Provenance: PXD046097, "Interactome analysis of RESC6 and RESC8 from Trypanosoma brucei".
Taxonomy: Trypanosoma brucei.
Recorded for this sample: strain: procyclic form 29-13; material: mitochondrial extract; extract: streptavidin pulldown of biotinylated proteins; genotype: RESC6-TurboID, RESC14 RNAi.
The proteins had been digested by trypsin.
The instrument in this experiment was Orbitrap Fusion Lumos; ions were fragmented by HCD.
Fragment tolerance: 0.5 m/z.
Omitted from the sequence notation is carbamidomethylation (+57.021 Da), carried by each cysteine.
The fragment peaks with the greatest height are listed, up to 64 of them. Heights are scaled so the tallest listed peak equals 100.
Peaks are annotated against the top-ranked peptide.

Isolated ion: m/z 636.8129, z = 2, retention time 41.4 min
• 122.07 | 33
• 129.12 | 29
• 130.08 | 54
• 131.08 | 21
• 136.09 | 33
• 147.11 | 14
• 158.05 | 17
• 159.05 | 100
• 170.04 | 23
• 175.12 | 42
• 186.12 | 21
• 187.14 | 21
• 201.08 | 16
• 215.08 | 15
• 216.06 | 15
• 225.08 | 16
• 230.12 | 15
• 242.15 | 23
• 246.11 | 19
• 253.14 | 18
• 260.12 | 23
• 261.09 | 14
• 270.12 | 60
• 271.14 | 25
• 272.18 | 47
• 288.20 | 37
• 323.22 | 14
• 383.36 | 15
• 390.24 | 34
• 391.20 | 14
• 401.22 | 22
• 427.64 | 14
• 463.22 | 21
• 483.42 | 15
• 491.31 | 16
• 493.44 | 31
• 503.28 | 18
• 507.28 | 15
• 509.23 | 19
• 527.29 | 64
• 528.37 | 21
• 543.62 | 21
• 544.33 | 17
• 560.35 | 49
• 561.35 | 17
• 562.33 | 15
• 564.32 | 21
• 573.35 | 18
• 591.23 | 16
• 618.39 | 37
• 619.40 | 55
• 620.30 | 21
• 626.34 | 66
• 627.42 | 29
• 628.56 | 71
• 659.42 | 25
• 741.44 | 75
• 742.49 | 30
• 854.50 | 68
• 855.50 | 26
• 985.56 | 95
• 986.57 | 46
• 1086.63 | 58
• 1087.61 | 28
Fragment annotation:
* 175.12 = y1
* 260.12 = a2
* 270.12 = b2-H2O
* 288.20 = b2
* 390.24 = y3
* 401.22 = b3-H2O
* 493.44 = y8^2
* 527.29 = y4
* 528.37 = y4 iso1
* 626.34 = y5
* 627.42 = y5 iso1
* 741.44 = y6
* 742.49 = y6 iso1
* 854.50 = y7
* 855.50 = y7 iso1
* 985.56 = y8
* 986.57 = y8 iso1
* 1086.63 = y9
* 1087.61 = y9 iso1
Candidates:
1) WTMLDVHSQR (99%)
Mods: none | Chemical formula: C55H85N17O16S | Calculated mass: 1271.6081 Da | Precursor error: +2.5 ppm | Matched intensity: 43% | Bond coverage: 8 of 9 | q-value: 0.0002 | Protein: Phytoene synthase (Tb11.01.1660, Q383T9) | Residues whose order the peaks leave open: S8-Q9